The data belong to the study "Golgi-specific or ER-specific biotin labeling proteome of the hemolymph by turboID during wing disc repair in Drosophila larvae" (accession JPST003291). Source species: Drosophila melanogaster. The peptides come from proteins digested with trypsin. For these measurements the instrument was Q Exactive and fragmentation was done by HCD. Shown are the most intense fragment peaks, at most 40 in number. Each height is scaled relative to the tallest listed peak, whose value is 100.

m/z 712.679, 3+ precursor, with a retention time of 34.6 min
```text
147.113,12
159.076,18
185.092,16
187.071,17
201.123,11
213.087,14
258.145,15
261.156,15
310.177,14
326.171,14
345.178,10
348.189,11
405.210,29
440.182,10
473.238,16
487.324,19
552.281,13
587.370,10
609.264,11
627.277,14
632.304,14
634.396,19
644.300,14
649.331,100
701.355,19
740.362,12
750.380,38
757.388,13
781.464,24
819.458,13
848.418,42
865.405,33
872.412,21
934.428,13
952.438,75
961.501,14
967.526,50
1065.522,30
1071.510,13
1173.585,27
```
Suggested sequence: SGLSQGNIDAQLSDTPFGSNK [0.99]
Elemental formula: C89H142N26O35
Monoisotopic mass: 2135.0131 Da
Intensity explained: 64%
Protein match: Apolipophorins (apolpp, Q9V496)
Position in protein: 1555-1575
Taxon: Drosophila melanogaster
Precursor neutral mass: 2135.015 Da
Order not shown by the fragments: S1-L3, G6-N7, A10-Q11
What each peak is: 649.331 -> y6, 952.438 -> y9, 750.380 -> y7, 865.405 -> y8, 1065.522 -> y10, 405.210 -> y4, 872.412 -> b9, 159.076 -> DA-CO internal, 187.071 -> DA internal, 473.238 -> b5, 258.145 -> b3, 261.156 -> y2, 644.300 -> b7, 632.304 -> y6-NH3, 627.277 -> b7-NH3, 757.388 -> b8, 552.281 -> y5, 934.428 -> y9-H2O, 1071.510 -> b11, 147.113 -> y1, 740.362 -> b8-NH3, 348.189 -> y3, 201.123 -> LS internal, 345.178 -> b4